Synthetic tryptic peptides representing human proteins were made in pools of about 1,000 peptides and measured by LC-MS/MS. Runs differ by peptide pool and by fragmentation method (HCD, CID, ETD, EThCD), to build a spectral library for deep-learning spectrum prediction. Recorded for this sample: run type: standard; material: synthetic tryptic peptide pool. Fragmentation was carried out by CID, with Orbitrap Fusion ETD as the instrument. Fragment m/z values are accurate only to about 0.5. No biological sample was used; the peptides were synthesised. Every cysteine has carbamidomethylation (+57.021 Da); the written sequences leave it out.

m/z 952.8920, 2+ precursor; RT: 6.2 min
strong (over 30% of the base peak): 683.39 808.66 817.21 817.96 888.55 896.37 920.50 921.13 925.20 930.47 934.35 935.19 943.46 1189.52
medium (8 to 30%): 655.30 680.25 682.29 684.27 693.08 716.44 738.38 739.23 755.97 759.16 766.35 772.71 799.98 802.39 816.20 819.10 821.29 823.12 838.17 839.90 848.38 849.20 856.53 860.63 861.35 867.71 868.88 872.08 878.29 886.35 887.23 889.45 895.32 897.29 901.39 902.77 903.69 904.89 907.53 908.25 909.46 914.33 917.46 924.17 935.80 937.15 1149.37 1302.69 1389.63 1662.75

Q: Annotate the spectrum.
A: 738.38 is y6, 901.39 is y7, 1189.52 is y9, 1302.69 is y10, 1389.63 is y11, 808.66 is y13(2+), 888.55 is y14(2+), 716.44 is b6, 1149.37 is b9-H2O, 943.46 is parent-H2O(2+)

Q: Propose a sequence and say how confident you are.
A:
  ECPESLCQYSFNSQR (90%)

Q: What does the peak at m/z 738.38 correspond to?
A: The peak at m/z 738.38 is y6: the last 6 residues (SFNSQR), charge 1+.